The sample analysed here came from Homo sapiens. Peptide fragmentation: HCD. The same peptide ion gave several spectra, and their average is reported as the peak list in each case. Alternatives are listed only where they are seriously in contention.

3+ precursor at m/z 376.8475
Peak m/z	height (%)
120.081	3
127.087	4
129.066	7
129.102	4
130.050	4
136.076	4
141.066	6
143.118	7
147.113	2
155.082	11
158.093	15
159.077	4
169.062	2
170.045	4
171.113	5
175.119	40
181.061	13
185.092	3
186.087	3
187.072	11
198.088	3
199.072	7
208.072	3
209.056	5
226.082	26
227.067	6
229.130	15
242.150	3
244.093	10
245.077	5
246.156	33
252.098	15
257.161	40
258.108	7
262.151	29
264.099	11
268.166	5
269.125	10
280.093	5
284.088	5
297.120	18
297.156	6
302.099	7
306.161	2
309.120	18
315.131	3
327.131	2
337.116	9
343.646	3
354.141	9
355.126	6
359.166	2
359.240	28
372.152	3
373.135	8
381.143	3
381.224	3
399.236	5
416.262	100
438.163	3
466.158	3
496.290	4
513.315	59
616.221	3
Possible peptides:
1. ENAGEDPGLAR - 0.99
PTMs: none; Monoisotopic mass: 1127.5207 Da; Explained intensity: 74%; Bond coverage: 8 of 10; From protein: Dermcidin (DCD, P81605); Protein positions: 43-53; Species: Homo sapiens
Fragment assignments:
mz,ion
127.087,PG-CO internal
129.066,AG internal
143.118,GL-CO internal
155.082,PG internal
158.093,y1-NH3
159.077,GE-CO internal
169.062,GE-H2O internal
171.113,GL internal
175.119,y1
186.087,NA internal
187.072,GE internal
226.082,b2-H2O
227.067,b2-NH3
229.130,y2-NH3
242.150,GLA internal
244.093,b2
245.077,ED internal
246.156,y2
257.161,y5 2+
258.108,AGE internal
268.166,PGL internal
284.088,GED-H2O internal
297.120,b3-H2O
302.099,GED internal
306.161,y6-NH3 2+
315.131,b3
354.141,b4-H2O
355.126,b4-NH3
359.240,y3
372.152,b4
373.135,AGED internal
399.236,y4-NH3
416.262,y4
496.290,y5-NH3
513.315,y5
616.221,b6